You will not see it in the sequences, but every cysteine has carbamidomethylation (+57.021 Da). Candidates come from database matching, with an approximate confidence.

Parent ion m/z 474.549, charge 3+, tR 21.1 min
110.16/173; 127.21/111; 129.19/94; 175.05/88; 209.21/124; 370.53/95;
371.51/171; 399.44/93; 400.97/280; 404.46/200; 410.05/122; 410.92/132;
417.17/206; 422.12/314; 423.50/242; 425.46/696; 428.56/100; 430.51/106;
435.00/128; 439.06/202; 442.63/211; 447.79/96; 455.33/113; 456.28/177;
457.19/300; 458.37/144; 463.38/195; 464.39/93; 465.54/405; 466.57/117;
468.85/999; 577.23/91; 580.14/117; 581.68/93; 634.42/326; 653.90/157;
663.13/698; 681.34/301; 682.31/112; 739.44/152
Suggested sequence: PGPQSHHTACSSR, 98%
Mods: only the fixed ones
Formula: C56H88N22O20S
Share of listed intensity explained: 46%
Organism: Mus musculus
Precursor neutral mass: 1420.625 Da
Order not shown by the fragments: P3-H6, C10-S12
Fragment assignments:
y1 175.05
y5 580.14
y6 681.34
y7++ 410.05
y11++ 634.42
y11+++ 423.50
y12++ 663.13
b7++ 371.51
b8++ 422.12
b9++ 457.19
precursor-H2O+++ 468.85
H immonium 110.16
y6 M+1 682.31

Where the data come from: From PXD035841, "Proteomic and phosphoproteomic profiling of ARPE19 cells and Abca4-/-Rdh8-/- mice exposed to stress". Organisms in this study: Homo sapiens and Mus musculus. Digestion was done with trypsin. Which instrument and fragmentation? Orbitrap Fusion Lumos and HCD. Fragment m/z values are accurate only to about 0.5.